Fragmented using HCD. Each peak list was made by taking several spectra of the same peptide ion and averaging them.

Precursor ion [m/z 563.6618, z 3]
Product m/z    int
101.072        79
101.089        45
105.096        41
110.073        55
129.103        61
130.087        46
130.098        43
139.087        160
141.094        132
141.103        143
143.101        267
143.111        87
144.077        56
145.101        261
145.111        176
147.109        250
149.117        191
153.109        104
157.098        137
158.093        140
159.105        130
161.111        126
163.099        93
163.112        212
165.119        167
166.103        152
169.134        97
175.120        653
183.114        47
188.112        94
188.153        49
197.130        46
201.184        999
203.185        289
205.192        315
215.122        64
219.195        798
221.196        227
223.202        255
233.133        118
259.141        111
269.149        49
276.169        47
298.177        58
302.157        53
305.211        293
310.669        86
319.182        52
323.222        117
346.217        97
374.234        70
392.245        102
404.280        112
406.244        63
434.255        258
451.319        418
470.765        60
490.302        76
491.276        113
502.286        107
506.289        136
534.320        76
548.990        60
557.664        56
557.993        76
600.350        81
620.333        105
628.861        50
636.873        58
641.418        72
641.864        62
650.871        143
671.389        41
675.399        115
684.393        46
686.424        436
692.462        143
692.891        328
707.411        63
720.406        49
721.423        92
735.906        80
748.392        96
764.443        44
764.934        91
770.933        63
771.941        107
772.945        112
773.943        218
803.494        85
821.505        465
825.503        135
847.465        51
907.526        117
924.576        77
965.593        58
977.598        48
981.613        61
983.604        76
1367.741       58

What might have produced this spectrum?
[+304.2054]-SNNQVRPVTLTR (very high, 99%)

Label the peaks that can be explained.
101.072 -> immonium Q, 158.093 -> y1-NH3, 175.120 -> y1, 259.141 -> y2-NH3, 276.169 -> y2, 305.211 -> intact tag, 392.245 -> b1, 490.302 -> y4, 502.286 -> b6++, 506.289 -> b2, 557.664 -> precursor-H2O+++, 557.993 -> precursor-NH3+++, 600.350 -> b8++, 620.333 -> b3, 641.864 -> b9-H2O++, 650.871 -> b9++, 686.424 -> y6, 707.411 -> b10++, 720.406 -> a4, 748.392 -> b4, 825.503 -> y7-NH3, 847.465 -> b5, 924.576 -> y8-NH3

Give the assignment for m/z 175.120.
m/z 175.120 is labelled y1, which refers to the last residue (R), charge 1+.

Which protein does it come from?
Truncated inactive ribonuclease PH (rph, P0CG19), residues 7 to 18.

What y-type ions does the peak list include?
y1, y2, y4 and y6.

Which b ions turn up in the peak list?
b1, b2, b3, b4, b5, b6, b8, b9 and b10.